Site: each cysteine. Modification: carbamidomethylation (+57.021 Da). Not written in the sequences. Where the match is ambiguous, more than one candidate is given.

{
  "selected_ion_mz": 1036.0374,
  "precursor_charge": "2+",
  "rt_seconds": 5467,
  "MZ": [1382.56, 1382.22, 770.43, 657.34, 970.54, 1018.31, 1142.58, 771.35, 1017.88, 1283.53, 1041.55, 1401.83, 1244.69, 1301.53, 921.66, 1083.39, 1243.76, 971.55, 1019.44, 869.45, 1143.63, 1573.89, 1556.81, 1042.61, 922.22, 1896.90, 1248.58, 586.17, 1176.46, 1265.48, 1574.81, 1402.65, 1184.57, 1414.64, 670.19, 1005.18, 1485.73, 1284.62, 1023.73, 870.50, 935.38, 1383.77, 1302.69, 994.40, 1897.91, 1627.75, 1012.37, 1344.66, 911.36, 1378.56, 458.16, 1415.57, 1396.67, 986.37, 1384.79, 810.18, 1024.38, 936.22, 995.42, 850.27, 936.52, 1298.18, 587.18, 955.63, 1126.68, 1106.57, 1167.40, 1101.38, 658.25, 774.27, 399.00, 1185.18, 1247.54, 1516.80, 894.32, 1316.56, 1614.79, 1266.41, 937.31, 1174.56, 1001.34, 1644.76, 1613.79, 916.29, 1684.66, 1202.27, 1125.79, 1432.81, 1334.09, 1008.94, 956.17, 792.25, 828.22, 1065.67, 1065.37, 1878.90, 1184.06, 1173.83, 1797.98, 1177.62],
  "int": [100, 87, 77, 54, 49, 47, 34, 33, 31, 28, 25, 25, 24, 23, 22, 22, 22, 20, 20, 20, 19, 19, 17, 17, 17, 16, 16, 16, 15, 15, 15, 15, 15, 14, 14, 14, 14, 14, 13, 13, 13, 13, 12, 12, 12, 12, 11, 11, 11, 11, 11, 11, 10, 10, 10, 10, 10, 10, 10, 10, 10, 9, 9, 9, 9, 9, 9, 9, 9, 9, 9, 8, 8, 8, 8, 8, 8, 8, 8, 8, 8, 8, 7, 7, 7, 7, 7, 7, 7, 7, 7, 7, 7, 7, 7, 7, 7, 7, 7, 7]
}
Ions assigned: 458.16 is y4, 586.17 is y5, 657.34 is y6, 770.43 is y7, 869.45 is y8, 970.54 is y9, 1041.55 is y10, 1142.58 is y11, 1243.76 is y12, 1344.66 is y13, 1401.83 is y14, 1516.80 is y15, 1573.89 is y16, 1644.76 is y17, 670.19 is b7, 828.22 is b9, 1101.38 is b12, 1301.53 is b14, 1414.64 is b15, 1485.73 is b16, 1613.79 is b17, 1684.66 is b18, 1797.98 is b19, 1896.90 is b20, 1556.81 is y16-17, 810.18 is b9-18, 911.36 is b10-18, 1012.37 is b11-18, 1083.39 is b12-18, 1283.53 is b14-18, 1396.67 is b15-18, 1878.90 is b20-18, 1174.56 is a13, 658.25 is y6 M+1, 771.35 is y7 M+1, 870.50 is y8 M+1, 971.55 is y9 M+1, 1042.61 is y10 M+1, 1143.63 is y11 M+1, 1284.62 is b14-18 M+1, 1302.69 is b14 M+1, 1402.65 is y14 M+1, 1415.57 is b15 M+1, 1574.81 is y16 M+1, 1614.79 is b17 M+1, 1897.91 is b20 M+1
Candidate sequences: {"TN(-nh3)DIAGDGTTTATVLAQAIVR": "55%", "TN(-nh3)DLAGDGTTTATVLAQAIVR": "15%"}
The I/L forms fit the peaks equally well.
Observed mass: 2070.060 Da

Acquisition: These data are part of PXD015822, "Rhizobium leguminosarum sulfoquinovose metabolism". Material from Rhizobium cf. leguminosarum was analysed. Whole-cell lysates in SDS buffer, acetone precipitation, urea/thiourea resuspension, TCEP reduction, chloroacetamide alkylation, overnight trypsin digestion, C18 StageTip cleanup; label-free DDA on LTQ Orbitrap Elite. Recorded for this sample: material: whole cell lysate; treatment: sulfoquinovose. The peptides come from proteins digested with trypsin. Which instrument and fragmentation? LTQ Orbitrap Elite and CID. MS2 resolution: low (0.5 m/z tolerance).